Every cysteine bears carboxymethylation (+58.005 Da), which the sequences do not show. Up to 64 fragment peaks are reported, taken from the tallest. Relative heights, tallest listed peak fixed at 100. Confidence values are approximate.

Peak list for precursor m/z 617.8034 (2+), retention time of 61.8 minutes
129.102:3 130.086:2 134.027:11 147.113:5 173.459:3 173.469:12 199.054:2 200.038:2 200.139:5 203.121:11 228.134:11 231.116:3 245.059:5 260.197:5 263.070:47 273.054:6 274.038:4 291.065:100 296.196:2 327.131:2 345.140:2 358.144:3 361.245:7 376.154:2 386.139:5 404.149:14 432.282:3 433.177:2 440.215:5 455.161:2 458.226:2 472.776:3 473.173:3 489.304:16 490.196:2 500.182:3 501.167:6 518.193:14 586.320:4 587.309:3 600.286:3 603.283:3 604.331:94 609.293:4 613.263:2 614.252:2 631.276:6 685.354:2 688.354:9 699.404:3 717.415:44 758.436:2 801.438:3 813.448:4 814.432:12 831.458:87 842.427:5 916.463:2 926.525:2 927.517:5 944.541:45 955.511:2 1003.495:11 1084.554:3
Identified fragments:
y1 +K	147.11
y2 +L	260.20
y3 +T	361.25
y7	717.42
y8 +N	831.46
y9 +L	944.54
y9++	472.78
b2 +CE	291.07
b3 +L	404.15
b4 +N	518.19
y1-H2O	129.10
y1-NH3	130.09
y7-H2O	699.40
y8-H2O	813.45
y8-NH3	814.43
y9-H2O	926.53
y9-NH3	927.52
b2-H2O	273.05
b3-H2O	386.14
b4-H2O	500.18
b4-NH3	501.17
a1	134.03
a2	263.07
a3	376.15
a4	490.20
precursor-NH3++	609.29
internal-LN-CO	200.14
internal-LN	228.13
Best hit: CELNSAPTTLK, fair
Neutral mass: 1233.592 Da

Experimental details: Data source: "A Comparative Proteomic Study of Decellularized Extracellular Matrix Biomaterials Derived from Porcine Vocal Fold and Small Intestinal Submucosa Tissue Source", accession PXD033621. Biological source: Sus scrofa. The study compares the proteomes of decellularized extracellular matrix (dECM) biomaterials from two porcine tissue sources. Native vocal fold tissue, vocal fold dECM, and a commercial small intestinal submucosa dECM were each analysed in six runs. Conditions of this sample: material: vocal fold; treatment: decellularized. Cleaved with trypsin. Instrument = Orbitrap Fusion.